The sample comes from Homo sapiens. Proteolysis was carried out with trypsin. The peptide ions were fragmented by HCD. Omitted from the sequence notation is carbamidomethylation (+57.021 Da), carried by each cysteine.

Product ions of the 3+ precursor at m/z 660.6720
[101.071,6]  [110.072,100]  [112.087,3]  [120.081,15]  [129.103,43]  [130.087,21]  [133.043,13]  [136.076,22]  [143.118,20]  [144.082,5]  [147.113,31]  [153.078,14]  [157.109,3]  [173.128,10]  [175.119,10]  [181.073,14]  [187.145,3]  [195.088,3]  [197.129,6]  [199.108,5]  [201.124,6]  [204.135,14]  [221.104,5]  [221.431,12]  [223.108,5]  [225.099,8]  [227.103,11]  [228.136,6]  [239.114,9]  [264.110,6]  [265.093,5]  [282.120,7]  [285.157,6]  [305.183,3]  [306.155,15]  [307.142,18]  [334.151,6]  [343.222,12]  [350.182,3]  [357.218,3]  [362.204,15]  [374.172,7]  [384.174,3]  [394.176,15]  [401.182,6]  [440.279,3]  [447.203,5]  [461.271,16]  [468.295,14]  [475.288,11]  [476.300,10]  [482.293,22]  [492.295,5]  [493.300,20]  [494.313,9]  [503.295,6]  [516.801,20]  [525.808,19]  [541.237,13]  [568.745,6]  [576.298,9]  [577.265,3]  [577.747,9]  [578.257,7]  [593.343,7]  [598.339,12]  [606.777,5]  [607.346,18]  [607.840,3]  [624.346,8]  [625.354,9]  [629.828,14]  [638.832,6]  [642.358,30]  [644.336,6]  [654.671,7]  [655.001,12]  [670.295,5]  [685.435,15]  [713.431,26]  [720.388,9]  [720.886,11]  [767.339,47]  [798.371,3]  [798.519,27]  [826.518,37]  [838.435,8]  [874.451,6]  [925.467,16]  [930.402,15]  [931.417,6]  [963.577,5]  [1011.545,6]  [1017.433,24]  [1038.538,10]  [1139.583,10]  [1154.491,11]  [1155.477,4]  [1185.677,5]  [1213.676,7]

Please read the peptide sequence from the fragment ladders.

The neutral mass calculated from the precursor m/z 660.6720 and charge 3+ is 1978.994 Da.

y series (read from the C-terminus; start 19.018, water plus a proton):
y1 147.113: +128.095 = K
y2 307.142: +160.029 = C(+57.02)
y3 394.176: +87.034 = S
y4 541.237: +147.061 = F
y5 670.295: +129.058 = E
y6 767.339: +97.044 = P
y7 930.402: +163.063 = Y
y8 1017.433: +87.031 = S
y9 1154.491: +137.058 = H
Delta (MH+ - last y): 825.51 = a gap (residues unknown)

b series (read from the N-terminus; start 1.007, a proton):
b? 713.431: +712.424 = a gap (residues unknown)
b? 826.518: +113.087 = L/I
b? 963.577: +137.059 = H
b? 1213.676: +250.099 = a gap that fits S + Y (order open)

Partial sequence: <gap 712.424>LHSYPEFSCK. Any L could be I.

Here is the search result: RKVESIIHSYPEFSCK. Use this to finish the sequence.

- RKVESI: calculated 712.423, observed 712.424
The whole peptide comes to 1978.993 Da, against 1978.994 measured.

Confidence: 99%
Ion assignments: 110.07 is imm H; 112.09 is imm R-NH3; 120.08 is imm F; 129.10 is y1-H2O; 130.09 is y1-NH3; 133.04 is imm C(cam); 136.08 is imm Y; 147.11 is y1; 173.13 is internal SI-CO; 199.11 is internal PE-CO; 201.12 is internal SI; 225.10 is internal HS; 227.10 is internal PE; 307.14 is y2; 357.22 is b6^2+; 374.17 is internal PEF; 384.17 is y6^2+; 394.18 is y3; 482.29 is b8^2+; 516.80 is b9-H2O^2+; 525.81 is b9^2+; 541.24 is y4; 568.75 is y9-H2O^2+; 577.75 is y9^2+; 598.34 is b10-H2O^2+; 607.35 is b10^2+; 654.67 is prec-H2O^3+; 655.00 is prec-NH3^3+; 670.30 is y5; 685.44 is a6; 713.43 is b6; 720.39 is b12^2+; 720.89 is b12^2+ 13C; 767.34 is y6; 798.52 is a7; 826.52 is b7; 930.40 is y7; 963.58 is b8; 1017.43 is y8; 1154.49 is y9; 1185.68 is a10; 1213.68 is b10